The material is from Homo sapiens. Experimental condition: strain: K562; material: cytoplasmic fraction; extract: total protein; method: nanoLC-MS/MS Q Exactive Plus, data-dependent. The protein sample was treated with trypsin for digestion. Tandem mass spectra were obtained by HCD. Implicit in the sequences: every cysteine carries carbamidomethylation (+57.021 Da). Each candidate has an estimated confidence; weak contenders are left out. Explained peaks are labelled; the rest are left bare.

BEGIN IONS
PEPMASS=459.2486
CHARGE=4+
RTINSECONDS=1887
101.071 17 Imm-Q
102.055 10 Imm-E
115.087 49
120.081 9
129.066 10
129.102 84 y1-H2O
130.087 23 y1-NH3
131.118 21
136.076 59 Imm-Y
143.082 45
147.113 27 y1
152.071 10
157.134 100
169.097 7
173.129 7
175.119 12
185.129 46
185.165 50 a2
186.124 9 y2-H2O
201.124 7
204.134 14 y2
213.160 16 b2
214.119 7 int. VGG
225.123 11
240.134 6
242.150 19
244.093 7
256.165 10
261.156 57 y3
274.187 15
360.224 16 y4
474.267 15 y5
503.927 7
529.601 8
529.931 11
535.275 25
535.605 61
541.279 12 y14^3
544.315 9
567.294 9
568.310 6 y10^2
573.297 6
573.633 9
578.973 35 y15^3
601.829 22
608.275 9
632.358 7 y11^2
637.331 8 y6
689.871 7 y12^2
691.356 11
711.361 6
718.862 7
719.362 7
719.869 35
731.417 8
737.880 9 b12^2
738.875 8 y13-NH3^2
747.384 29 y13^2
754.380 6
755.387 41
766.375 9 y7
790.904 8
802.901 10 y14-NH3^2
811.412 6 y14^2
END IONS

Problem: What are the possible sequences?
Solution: VLQDDKKLQEYNVGGK
Estimated confidence: 0.99
Other candidates: none